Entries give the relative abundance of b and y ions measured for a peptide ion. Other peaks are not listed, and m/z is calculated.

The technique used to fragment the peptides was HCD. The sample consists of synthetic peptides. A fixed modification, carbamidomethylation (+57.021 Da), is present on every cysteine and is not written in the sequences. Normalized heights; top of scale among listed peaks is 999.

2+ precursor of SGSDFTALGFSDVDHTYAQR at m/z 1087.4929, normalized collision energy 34
145.061,41 [b2]
175.119,447 [y1]
303.178,66 [y2]
347.120,257 [b4]
374.215,122 [y3]
494.188,58 [b5]
537.278,150 [y4]
595.236,72 [b6]
638.326,153 [y5]
666.273,117 [b7]
698.318,81 [y12 2+]
754.860,56 [y13 2+]
775.385,771 [y6]
790.379,70 [y14 2+]
890.411,165 [y7]
989.480,302 [y8]
1104.507,137 [y9]
1191.539,387 [y10]
1338.607,179 [y11]
1395.629,999 [y12]
1508.713,327 [y13]
1579.750,189 [y14]
1680.798,94 [y15]

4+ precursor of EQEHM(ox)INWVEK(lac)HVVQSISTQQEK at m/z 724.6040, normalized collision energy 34
147.113,396 [y1]
258.108,93 [b2]
633.320,285 [y5]
671.245,78 [b5]
692.365,142 [y12 2+]
720.352,999 [y6]
756.843,103 [b11 2+]
784.329,82 [b6]
825.372,100 [b12 2+]
833.436,115 [y7]
874.907,124 [b13 2+]
898.372,90 [b7]
920.468,227 [y8]
1048.527,240 [y9]
1147.595,122 [y10]
1246.664,99 [y11]

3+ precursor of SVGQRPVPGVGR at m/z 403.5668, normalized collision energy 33
175.119,125 [y1]
187.108,82 [b2]
232.140,20 [y2]
243.145,71 [y5 2+]
244.129,4 [b3]
313.174,6 [b6 2+]
331.209,21 [y3]
388.230,149 [y4]
419.256,25 [y8 2+]
483.286,22 [y9 2+]
485.283,342 [y5]
511.796,999 [y10 2+]
528.289,28 [b5]
561.331,53 [y11 2+]
584.352,21 [y6]
625.342,11 [b6]
681.404,302 [y7]
724.410,18 [b7]
821.463,22 [b8]

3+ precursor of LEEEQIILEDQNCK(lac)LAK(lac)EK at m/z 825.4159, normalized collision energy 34
147.113,498 [y1]
243.134,507 [b2]
276.155,384 [y2]
372.177,229 [b3]
476.271,737 [y3]
501.219,134 [b4]
510.773,45 [y7 2+]
547.309,999 [y4]
567.795,71 [y8 2+]
629.278,404 [b5]
660.393,676 [y5]
689.338,55 [y10 2+]
742.362,626 [b6]
753.859,78 [y11 2+]
855.446,287 [b7]
860.509,417 [y6]
968.530,89 [b8]
1377.668,226 [y10]

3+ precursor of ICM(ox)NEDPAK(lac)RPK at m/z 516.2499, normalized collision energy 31
147.113,436 [y1]
200.637,20 [y3 2+]
244.166,125 [y2]
300.695,10 [y4 2+]
336.214,20 [y5 2+]
384.740,999 [y6 2+]
400.267,73 [y3]
563.796,92 [y9 2+]
600.383,167 [y4]
637.314,270 [y10 2+]
671.420,77 [y5]
768.473,391 [y6]
883.500,225 [y7]
1012.542,13 [y8]
1126.585,96 [y9]
1303.577,10 [b10]

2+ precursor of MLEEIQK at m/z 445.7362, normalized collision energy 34
147.113,342 [y1]
245.132,257 [b2]
259.153,81 [y4 2+]
275.171,528 [y2]
374.174,66 [b3]
388.255,407 [y3]
503.217,53 [b4]
517.298,301 [y4]
646.341,999 [y5]
759.425,686 [y6]

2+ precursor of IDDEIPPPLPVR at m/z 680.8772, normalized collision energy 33
175.119,45 [y1]
229.118,41 [b2]
339.719,99 [y6 2+]
344.145,98 [b3]
371.240,25 [y3]
388.245,124 [y7 2+]
473.188,183 [b4]
581.377,71 [y5]
586.272,10 [b5]
678.430,87 [y6]
775.482,999 [y7]
888.567,29 [y8]
1017.609,14 [y9]
1132.636,19 [y10]
1247.663,10 [y11]

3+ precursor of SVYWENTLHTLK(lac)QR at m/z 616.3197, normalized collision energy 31
175.119,187 [y1]
187.108,388 [b2]
303.178,65 [y2]
427.746,140 [y6 2+]
484.288,12 [y7 2+]
503.294,31 [y3]
534.812,12 [y8 2+]
536.250,6 [b4]
565.767,7 [b9 2+]
591.833,45 [y9 2+]
616.378,999 [y4]
656.354,322 [y10 2+]
717.425,295 [y5]
749.394,256 [y11 2+]
830.926,305 [y12 2+]
854.484,276 [y6]
967.568,113 [y7]
1068.616,45 [y8]
1130.526,24 [b9]
1182.659,73 [y9]
1311.702,41 [y10]

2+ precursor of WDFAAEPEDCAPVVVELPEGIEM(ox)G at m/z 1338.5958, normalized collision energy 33
223.075,135 [y2]
302.114,138 [b2]
352.117,140 [y3]
520.219,77 [b4]
522.223,86 [y5]
720.299,205 [b6]
748.318,999 [y7]
861.402,133 [y8]

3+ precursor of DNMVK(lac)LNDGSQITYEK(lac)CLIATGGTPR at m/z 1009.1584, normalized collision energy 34
175.119,334 [y1]
230.077,737 [b2]
272.172,468 [y2]
361.118,547 [b3]
373.219,80 [y3]
430.241,173 [y4]
460.186,251 [b4]
487.262,466 [y5]
588.310,582 [y6]
659.347,999 [y7]
660.302,225 [b5]
687.856,999 [y12 2+]
772.431,605 [y8]
885.515,344 [y9]